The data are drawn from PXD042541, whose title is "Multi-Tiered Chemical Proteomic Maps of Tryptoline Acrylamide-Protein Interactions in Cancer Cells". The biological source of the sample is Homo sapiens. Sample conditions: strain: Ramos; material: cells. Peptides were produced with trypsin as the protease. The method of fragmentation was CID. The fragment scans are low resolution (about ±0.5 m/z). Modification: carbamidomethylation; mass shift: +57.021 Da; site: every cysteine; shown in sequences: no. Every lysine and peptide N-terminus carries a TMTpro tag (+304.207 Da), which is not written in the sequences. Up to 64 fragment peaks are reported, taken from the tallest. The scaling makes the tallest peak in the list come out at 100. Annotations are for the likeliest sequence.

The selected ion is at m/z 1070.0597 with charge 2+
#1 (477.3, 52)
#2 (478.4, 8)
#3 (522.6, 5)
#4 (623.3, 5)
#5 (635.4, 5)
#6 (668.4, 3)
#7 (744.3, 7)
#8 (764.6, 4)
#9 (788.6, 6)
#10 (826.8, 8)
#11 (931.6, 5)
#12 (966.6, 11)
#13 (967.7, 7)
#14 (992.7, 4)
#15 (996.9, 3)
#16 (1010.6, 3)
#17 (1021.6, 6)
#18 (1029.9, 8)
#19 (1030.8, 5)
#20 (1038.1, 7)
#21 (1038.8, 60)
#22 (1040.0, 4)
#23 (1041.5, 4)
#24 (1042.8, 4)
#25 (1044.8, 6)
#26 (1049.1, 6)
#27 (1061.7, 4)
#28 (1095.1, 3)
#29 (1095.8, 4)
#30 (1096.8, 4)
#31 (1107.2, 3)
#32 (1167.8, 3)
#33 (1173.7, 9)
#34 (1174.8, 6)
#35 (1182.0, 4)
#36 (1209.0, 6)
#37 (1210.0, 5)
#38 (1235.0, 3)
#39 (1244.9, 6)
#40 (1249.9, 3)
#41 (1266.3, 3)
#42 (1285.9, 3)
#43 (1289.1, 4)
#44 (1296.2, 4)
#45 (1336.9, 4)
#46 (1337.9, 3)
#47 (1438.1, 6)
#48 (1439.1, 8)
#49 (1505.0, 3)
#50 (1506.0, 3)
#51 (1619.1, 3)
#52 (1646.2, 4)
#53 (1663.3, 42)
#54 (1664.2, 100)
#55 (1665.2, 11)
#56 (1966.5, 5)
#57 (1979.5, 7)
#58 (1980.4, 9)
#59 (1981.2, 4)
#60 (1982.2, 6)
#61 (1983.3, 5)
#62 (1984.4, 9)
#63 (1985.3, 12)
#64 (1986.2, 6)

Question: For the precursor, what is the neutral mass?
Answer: Taking the proton mass 1.00728 off the m/z and then multiplying by 2 gives 2138.105 Da.

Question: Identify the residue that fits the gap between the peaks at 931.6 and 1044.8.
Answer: Gap 113.2: leucine or isoleucine (L/I), residue mass 113.1.

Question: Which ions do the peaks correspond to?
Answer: 522.6 -> y4, 635.4 -> y5 +L, 764.6 -> y6 +E, 966.6 -> y8 +AM, 1095.8 -> y9 +E, 1209.0 -> y10 +L, 1336.9 -> y11 +Q, 1438.1 -> y12 +T, 1663.3 -> y14 +PQ, 477.3 -> b2 +GD, 931.6 -> b6, 1044.8 -> b7 +L, 1173.7 -> b8 +E, 1244.9 -> b9 +A, 1505.0 -> b11 +ME, 1646.2 -> y14-NH3, 478.4 -> b2 isotope, 967.7 -> y8 isotope, 1174.8 -> b8 isotope, 1210.0 -> y10 isotope, 1337.9 -> y11 isotope, 1506.0 -> b11 isotope

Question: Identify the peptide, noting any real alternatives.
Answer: GDPQTQLEAMELYLAR
Confidence in the match: 99%

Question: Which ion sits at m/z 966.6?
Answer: The ion y8 accounts for m/z 966.6: the last 8 residues (AMELYLAR), charge 1+.

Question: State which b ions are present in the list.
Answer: b2, b6, b7, b8, b9 and b11.

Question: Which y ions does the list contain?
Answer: y4, y5, y6, y8, y9, y10, y11, y12 and y14.